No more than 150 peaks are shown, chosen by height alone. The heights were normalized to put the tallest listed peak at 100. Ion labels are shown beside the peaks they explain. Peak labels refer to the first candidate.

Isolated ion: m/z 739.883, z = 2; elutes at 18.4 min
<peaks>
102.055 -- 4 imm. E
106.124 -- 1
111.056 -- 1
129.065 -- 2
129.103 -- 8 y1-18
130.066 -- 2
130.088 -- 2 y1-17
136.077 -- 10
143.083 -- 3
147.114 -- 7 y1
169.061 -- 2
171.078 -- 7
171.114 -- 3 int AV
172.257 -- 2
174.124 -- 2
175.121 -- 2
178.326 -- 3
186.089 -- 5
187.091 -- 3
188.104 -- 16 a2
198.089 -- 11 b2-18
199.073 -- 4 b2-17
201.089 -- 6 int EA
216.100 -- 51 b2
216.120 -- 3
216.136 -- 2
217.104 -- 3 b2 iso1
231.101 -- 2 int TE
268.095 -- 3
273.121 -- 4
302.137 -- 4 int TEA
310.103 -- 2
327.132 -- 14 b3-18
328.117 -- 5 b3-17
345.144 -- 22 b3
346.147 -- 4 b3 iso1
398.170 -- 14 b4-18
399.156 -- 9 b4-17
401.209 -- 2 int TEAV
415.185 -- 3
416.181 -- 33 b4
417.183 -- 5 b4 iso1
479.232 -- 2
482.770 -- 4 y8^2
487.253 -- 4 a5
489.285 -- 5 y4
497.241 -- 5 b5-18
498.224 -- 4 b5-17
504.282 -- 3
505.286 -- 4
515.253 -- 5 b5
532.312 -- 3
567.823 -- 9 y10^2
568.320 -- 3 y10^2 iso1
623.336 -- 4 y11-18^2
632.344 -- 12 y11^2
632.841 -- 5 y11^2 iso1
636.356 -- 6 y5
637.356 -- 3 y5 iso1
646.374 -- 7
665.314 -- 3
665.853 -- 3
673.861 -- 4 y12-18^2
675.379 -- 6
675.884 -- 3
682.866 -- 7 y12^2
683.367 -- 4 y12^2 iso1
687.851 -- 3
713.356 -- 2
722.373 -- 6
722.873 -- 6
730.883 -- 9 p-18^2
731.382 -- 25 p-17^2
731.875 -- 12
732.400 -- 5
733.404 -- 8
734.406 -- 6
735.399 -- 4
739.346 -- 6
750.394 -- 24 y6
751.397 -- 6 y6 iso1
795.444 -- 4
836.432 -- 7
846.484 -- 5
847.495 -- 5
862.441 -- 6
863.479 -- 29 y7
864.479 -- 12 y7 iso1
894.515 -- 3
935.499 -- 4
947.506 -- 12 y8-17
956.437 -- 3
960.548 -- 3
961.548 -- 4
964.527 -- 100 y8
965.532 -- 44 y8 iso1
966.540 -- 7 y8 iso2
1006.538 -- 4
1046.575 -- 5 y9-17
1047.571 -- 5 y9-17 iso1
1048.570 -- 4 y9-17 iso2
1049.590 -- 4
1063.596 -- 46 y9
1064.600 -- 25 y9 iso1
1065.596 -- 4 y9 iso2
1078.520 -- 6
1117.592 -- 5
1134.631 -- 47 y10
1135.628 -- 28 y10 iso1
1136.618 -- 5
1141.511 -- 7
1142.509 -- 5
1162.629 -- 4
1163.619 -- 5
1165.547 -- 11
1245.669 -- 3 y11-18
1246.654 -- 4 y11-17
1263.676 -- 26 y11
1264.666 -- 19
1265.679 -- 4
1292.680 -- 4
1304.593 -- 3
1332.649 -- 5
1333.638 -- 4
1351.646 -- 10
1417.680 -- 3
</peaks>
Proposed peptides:
* NTEAVTLNFRGEK 0.99
PTMs: none; Chemical formula: C63H103N19O22; Backbone bonds with an ion: 10 of 12; Protein's organism: Homo sapiens; Neutral mass: 1477.751 Da; Residues whose order the peaks leave open: R10-E12

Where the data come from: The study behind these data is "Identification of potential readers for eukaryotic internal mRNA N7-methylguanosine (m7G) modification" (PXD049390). Sample origin: Homo sapiens. Experimental condition: strain: HepG2; material: cell lysate; extract: biotinylated RNA probe streptavidin pull-down; fraction: gel band 04. Proteins were digested with trypsin. The measurements were made on Orbitrap Fusion Lumos.